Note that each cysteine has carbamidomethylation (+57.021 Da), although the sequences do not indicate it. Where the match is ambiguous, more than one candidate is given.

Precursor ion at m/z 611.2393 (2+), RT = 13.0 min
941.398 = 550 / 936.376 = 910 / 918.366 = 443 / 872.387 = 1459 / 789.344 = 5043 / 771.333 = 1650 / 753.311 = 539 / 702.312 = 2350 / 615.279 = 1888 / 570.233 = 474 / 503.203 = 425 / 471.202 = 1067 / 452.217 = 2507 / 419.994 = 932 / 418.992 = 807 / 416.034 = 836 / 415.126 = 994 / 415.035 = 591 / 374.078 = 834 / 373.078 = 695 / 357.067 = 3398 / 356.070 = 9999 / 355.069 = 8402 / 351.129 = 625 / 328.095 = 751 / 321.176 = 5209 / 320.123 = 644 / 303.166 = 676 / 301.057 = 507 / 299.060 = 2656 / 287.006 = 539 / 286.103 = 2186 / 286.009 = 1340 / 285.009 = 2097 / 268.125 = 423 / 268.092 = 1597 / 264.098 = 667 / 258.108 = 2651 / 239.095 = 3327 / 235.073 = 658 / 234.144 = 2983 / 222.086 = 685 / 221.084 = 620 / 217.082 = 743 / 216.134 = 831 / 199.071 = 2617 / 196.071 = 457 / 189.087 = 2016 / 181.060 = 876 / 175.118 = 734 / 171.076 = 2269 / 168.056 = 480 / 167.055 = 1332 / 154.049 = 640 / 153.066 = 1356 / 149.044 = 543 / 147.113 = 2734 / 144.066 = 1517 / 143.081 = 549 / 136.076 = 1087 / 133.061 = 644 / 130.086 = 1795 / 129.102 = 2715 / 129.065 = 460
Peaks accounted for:
* 147.11 = y1+
* 234.14 = y2+
* 321.18 = y3+
* 452.22 = y4+
* 615.28 = y5+
* 702.31 = y6+
* 789.34 = y7+
* 936.38 = y8+
* 503.20 = y9++
* 217.08 = b2+
* 286.10 = b3+
* 129.10 = y1-H2O+
* 130.09 = y1-NH3+
* 216.13 = y2-H2O+
* 303.17 = y3-H2O+
* 771.33 = y7-H2O+
* 918.37 = y8-H2O+
* 941.40 = y9-CH4SO+
* 471.20 = y9-CH4SO++
* 199.07 = b2-H2O+
* 268.09 = b3-H2O+
* 415.13 = b4-H2O+
* 189.09 = a2+
* 258.11 = a3+
* 143.08 = int. TS[-18.0106]-CO
* 153.07 = int. TS[-18.0106]-H2O
* 171.08 = int. TS[-18.0106]
* 235.07 = int. M[+15.9949]S
* 136.08 = immonium Y
Match: DTS[-18.0106]M[+15.9949]SSYMSSK
Assignment confidence: tentative, 50%
Competing matches: D[-18.0106]TSM[+15.9949]SSYMSSK, doubtful, 25%; DT[-18.0106]SM[+15.9949]SSYMSSK, doubtful, 10%
Too few site-determining ions to place the modification firmly.

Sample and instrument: The protease here was trypsin. Precursors were fragmented using HCD; instrument: Q Exactive.